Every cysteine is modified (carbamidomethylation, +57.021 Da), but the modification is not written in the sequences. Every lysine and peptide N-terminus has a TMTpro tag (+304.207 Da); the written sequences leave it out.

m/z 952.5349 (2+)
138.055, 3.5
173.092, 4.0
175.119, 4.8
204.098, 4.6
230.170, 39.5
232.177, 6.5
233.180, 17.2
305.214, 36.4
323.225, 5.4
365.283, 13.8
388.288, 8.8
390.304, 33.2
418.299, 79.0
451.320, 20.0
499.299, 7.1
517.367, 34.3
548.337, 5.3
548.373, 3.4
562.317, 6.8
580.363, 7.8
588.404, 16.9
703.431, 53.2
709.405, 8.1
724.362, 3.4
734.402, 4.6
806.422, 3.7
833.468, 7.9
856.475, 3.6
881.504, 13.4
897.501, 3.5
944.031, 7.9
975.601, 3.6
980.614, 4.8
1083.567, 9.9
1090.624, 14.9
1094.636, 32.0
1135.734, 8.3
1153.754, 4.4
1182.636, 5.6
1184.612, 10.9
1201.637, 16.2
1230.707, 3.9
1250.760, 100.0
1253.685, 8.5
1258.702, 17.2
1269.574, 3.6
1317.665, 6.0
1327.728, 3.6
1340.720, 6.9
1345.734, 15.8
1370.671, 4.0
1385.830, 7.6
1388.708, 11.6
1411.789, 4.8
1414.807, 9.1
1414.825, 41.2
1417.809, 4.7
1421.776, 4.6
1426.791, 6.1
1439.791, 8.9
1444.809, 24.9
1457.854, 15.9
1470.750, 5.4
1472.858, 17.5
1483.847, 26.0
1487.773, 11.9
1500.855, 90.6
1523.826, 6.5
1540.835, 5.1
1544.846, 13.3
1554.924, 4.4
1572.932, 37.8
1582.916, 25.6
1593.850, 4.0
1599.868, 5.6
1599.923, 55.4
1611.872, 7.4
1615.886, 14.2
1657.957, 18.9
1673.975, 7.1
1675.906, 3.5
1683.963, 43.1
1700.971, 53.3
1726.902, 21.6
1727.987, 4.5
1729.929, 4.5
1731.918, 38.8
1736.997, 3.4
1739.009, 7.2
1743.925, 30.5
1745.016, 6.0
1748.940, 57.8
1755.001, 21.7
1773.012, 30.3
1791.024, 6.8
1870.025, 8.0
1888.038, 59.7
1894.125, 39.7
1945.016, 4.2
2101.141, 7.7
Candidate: IVADKDYSVTAN (0.99)
Elemental formula: C72[13C]14H140N16[15N]4O27
Theoretical neutral mass: 1903.0548 Da
Matched intensity: 37%
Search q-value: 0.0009
Taxon: Python bivittatus
Observed mass: 1903.055 Da
Residues the ladder does not order: Y7-S8, A11-N12
Interpreted peaks: 204.098 y2, 1201.637 y8, 418.299 b1, 517.367 b2, 588.404 b3, 703.431 b4, 1135.734 b5, 1250.760 b6, 1500.855 b8, 1599.923 b9, 1700.971 b10, 1184.612 y8-NH3, 1370.671 y10-NH3, 390.304 a1, 1472.858 a8, 173.092 internal TA, 548.337 internal DK, 734.402 internal ADKD, 305.214 tag ion

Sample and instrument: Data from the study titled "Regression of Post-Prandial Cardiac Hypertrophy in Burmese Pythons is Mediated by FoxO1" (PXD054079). The sample material stems from Python bivittatus. Conditions of this sample: material: heart ventricle tissue; mixed: pooled feeding timepoints (TMT multiplex). Protease for the digest: trypsin. Tandem mass spectra were obtained on Q Exactive HF-X. The peak lists were processed by MaxQuant, which moves fragments of known charge to their 1+ m/z.